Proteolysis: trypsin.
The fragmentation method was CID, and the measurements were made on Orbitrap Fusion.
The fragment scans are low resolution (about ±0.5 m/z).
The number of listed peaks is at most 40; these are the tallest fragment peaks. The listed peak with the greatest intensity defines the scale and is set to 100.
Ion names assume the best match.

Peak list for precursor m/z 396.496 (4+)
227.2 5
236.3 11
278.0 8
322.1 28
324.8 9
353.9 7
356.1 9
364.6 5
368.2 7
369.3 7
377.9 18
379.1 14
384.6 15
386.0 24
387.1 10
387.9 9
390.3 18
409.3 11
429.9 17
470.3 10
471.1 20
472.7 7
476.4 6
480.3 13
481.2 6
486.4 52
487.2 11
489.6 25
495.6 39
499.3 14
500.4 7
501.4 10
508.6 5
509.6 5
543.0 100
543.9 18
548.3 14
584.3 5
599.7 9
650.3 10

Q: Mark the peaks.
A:
* 471.1 = y4
* 584.3 = y5 +L
* 429.9 = y7^2 +HH
* 486.4 = y8^2 +L
* 543.0 = y9^2 +L
* 599.7 = y10^2 +L
* 476.4 = y12^3 +QT
* 495.6 = y13^3 +G
* 386.0 = b4
* 356.1 = y3-18

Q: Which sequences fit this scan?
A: VGQTLLLHHLPNLK (prob. 99%)

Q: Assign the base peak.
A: The peak at m/z 543.0 belongs to y9^2, i.e. the last 9 residues (LLHHLPNLK), charge 2+.

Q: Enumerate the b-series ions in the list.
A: b4.

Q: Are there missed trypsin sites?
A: None were missed.